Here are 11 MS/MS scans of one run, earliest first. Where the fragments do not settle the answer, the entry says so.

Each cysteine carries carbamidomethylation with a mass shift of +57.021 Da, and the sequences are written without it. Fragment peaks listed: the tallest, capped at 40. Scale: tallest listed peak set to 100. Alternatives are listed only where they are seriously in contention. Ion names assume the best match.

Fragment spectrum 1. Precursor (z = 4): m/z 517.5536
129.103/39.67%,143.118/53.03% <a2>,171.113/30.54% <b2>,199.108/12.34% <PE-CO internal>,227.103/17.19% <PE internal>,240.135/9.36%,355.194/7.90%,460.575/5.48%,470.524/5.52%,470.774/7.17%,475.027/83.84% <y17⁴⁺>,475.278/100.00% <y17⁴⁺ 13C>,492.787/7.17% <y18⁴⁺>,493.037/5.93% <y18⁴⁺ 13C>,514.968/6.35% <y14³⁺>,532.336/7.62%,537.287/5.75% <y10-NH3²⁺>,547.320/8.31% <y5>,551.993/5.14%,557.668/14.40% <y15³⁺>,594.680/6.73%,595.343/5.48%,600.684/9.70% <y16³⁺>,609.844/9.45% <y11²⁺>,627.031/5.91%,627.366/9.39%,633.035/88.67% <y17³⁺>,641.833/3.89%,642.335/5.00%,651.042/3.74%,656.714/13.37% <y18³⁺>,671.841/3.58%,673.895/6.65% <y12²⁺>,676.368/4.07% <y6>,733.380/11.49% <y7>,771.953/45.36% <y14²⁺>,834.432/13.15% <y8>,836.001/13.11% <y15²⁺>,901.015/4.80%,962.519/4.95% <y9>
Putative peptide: VAPEKPVKKQKTGETSRAL
Confidence: very high
Peptide ends: one end was not made by the enzyme

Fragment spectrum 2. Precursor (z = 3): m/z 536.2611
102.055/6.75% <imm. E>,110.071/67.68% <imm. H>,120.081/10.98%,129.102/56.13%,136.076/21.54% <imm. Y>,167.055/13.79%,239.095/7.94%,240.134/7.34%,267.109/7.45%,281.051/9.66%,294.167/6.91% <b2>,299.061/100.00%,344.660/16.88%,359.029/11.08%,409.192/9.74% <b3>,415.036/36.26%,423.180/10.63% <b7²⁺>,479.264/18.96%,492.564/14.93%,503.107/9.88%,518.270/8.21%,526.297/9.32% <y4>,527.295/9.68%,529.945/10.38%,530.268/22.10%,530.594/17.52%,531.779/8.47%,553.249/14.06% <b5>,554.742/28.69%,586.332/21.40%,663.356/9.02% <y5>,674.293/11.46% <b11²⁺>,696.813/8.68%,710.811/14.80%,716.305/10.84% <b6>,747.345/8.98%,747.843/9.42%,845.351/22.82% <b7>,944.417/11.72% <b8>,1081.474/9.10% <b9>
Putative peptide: RHDSGYEVHHQ[+0.9840]KL
Confidence: high

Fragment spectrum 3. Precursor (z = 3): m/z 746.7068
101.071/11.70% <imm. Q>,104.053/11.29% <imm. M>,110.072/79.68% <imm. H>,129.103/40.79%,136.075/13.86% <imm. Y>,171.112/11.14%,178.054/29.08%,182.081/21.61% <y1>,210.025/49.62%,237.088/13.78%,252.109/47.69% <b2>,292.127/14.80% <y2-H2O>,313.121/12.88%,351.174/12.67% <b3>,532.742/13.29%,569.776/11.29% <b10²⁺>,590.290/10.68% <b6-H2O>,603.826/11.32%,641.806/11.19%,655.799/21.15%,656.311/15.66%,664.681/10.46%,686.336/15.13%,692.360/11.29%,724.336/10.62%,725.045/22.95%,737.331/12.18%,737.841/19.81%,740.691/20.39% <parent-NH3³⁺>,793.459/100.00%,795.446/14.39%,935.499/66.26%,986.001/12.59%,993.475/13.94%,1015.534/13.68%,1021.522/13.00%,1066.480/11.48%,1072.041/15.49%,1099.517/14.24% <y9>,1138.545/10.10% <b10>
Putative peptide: HNVGLSKCEIKVAM[+15.9949]SKEQY as its M+1 isotope
Confidence: low

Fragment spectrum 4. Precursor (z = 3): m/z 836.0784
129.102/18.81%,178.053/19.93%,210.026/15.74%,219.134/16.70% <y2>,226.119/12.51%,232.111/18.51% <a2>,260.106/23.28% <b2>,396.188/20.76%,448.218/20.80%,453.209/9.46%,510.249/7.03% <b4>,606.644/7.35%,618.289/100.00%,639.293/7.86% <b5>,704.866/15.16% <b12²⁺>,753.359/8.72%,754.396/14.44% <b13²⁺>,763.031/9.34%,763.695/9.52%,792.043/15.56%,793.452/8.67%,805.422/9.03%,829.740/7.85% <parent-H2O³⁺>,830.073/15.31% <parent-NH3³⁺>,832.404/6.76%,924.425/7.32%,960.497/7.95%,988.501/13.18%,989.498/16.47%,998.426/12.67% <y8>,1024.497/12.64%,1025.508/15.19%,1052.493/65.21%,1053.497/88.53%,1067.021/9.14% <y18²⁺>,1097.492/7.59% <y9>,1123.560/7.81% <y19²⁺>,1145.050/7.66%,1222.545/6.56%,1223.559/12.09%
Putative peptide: CVLHEKTPVSEKVTKCCTESL as its M+1 isotope
Confidence: high

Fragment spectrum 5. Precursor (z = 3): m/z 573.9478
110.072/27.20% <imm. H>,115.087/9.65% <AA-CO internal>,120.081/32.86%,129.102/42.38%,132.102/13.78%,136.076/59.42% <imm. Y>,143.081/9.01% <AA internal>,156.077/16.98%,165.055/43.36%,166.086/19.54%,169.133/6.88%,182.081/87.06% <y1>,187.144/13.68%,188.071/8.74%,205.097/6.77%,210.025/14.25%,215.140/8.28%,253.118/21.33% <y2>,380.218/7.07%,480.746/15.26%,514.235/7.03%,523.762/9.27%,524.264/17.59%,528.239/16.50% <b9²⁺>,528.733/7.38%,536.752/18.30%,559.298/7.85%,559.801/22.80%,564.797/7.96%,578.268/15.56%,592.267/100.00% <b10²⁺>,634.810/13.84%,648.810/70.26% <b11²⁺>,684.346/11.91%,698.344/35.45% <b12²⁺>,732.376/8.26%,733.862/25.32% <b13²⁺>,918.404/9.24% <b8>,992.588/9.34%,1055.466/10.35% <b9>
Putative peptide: ASRTNEQMHQLVAAY as its M+1 isotope
Confidence: very high

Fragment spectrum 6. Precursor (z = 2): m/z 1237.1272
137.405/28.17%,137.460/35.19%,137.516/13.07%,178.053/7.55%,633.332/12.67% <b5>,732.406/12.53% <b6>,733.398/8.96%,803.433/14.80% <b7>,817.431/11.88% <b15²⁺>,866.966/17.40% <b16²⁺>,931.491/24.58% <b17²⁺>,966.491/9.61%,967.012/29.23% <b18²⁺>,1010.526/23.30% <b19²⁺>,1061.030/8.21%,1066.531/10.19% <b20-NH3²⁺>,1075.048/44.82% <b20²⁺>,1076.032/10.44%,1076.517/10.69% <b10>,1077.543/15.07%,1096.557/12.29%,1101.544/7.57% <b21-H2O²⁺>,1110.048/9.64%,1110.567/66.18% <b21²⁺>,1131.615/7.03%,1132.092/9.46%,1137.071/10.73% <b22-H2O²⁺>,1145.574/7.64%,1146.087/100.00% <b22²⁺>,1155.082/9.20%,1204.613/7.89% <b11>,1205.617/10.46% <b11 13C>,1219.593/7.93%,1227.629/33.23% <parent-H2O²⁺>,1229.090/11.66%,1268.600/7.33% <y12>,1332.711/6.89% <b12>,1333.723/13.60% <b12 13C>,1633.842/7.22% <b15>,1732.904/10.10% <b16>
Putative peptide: RYLAEVASGEKKN[+0.9840]SVVEASEAAY as its M+1 isotope
Confidence: high
Not ruled out: RYLAEVASGEKKNSVVEASEAAY as its M+2 isotope [very low]

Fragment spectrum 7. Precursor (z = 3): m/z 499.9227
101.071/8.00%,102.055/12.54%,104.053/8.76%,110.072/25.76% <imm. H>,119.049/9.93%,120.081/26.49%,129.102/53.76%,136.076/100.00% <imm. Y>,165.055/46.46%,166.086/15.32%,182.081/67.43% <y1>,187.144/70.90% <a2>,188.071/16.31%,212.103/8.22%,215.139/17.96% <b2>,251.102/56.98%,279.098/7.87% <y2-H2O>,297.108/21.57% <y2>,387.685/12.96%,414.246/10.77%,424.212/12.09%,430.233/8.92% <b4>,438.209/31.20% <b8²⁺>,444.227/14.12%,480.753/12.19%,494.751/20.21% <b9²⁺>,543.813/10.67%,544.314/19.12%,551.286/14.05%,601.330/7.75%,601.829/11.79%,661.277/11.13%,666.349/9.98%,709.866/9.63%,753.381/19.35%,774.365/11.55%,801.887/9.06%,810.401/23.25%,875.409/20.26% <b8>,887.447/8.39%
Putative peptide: TLNTNHGHILVDY as its M+1 isotope
Confidence: very high

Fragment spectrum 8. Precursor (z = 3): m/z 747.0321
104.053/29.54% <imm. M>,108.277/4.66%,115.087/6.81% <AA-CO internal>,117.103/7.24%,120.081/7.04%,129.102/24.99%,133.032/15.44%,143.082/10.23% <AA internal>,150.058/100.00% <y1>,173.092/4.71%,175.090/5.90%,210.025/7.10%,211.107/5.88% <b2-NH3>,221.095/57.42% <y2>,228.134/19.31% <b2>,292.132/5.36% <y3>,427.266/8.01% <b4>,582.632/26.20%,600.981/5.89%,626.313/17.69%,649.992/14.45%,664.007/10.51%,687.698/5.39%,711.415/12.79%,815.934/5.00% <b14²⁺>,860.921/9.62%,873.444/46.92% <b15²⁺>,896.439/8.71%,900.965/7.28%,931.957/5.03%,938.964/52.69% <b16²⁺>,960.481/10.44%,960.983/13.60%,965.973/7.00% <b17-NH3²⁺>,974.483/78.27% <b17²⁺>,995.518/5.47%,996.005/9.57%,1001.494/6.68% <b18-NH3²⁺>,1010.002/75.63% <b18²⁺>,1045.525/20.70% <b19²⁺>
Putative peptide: VQKAKLAEQAERYDDMAAAM
Confidence: high
Peptide ends: one end was not made by the enzyme

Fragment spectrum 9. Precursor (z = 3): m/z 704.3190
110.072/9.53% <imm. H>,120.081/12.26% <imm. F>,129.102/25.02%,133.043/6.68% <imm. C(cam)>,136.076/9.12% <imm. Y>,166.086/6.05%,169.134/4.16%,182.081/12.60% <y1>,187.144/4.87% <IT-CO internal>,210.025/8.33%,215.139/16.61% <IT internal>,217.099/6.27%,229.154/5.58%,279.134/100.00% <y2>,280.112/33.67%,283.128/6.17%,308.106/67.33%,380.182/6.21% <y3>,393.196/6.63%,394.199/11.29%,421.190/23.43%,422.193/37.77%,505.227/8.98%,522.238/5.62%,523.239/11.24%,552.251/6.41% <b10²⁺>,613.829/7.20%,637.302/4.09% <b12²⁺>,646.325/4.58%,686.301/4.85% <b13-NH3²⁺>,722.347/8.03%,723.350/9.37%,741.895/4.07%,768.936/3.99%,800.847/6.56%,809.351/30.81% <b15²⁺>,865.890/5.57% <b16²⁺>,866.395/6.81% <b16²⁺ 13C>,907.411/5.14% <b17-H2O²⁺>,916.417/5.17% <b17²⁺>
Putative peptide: KLCDFGSASHVADNDITPY as its M+1 isotope
Confidence: high

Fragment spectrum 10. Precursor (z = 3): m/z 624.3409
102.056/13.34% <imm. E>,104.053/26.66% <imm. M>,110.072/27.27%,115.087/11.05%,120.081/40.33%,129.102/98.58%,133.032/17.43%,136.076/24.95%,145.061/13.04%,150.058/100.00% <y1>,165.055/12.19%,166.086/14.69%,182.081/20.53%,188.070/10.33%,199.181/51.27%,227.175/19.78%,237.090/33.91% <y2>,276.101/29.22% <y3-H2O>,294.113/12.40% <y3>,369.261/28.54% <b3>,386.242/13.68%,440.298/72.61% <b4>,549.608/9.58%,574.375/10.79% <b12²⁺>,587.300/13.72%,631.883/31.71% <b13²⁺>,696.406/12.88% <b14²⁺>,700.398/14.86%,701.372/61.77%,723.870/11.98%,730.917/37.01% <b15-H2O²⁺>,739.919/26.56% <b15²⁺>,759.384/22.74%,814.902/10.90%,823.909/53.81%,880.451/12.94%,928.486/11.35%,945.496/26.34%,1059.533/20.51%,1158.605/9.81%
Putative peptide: RIVAPGKGILAADESVGSM
Confidence: very high
Peptide ends: one end was not made by the enzyme

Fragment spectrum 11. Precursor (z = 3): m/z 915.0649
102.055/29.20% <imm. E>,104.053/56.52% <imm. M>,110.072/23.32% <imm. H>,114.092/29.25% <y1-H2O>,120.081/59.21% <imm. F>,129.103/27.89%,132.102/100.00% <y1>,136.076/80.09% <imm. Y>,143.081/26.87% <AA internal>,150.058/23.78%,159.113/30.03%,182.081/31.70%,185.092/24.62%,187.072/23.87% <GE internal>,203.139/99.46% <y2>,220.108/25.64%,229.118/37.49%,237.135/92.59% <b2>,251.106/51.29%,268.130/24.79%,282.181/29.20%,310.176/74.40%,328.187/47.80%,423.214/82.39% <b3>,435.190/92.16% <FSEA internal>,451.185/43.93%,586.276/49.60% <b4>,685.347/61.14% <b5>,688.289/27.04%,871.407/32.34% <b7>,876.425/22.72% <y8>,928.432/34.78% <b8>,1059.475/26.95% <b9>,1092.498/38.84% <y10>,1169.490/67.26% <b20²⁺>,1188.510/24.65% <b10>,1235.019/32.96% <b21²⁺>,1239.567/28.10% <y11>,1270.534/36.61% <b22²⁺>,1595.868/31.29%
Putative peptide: VHWYVGEGMEEGEFSEAREDMAAL as its M+1 isotope
Confidence: very high

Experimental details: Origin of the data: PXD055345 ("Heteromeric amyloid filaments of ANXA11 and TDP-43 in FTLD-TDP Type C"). Taxon: Homo sapiens. The proteins had been digested by chymotrypsin. Run on Q Exactive Plus, fragmented with HCD.